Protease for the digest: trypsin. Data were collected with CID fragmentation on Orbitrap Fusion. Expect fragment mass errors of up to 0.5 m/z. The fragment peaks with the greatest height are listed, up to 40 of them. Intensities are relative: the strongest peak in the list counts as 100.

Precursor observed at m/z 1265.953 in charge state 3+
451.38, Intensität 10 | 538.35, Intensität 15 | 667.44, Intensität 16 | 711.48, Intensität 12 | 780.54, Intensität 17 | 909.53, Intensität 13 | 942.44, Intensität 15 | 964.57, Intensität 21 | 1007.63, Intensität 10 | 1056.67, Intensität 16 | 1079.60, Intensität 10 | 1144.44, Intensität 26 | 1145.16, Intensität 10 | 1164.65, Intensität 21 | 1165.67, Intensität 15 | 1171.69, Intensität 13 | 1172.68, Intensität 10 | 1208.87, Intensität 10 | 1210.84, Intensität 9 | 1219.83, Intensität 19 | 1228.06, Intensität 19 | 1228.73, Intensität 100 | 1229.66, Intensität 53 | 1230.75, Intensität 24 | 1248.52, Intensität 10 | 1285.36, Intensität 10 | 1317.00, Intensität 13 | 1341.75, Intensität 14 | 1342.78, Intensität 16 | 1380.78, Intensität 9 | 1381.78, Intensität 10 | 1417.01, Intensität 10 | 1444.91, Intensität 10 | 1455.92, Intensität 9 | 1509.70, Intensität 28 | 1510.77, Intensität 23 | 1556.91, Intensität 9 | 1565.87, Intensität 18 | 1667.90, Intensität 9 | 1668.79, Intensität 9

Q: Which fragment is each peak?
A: y1 451.38, y2 538.35, y3 667.44, y4 780.54, y5 909.53, y6 1056.67, y7 1171.69, y8 1228.73, y9 1341.75, y14 2+ 942.44, y15 2+ 1007.63, y18 2+ 1144.44, y19 2+ 1208.87, y21 2+ 1317.00, y23 2+ 1417.01, b6 964.57, b8 1164.65, b10 1380.78, b11 1509.70, b13 1667.90, b20 2+ 1228.06, b8 iso1 1165.67, y7 iso1 1172.68, y8 iso1 1229.66, b10 iso1 1381.78, b11 iso1 1510.77, b13 iso1 1668.79

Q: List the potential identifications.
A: [+304.2071]-VNESTESLTDEGTDMNEGQLLGDFEIESK[+304.2071]
ID confidence: 99%
Lower-ranked matches: none close

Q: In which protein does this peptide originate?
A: Isoform 3 of A-kinase anchor protein 13 (AKAP13, Q12802-4), residues 1921 to 1949.

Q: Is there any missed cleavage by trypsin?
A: Missed cleavages: none.

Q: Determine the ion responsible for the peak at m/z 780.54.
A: The ion at m/z 780.54 is y4, corresponding to the last 4 residues (IESK), charge 1+.

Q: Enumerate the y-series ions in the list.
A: y1, y2, y3, y4, y5, y6, y7, y8, y9, y14, y15, y18, y19, y21 and y23.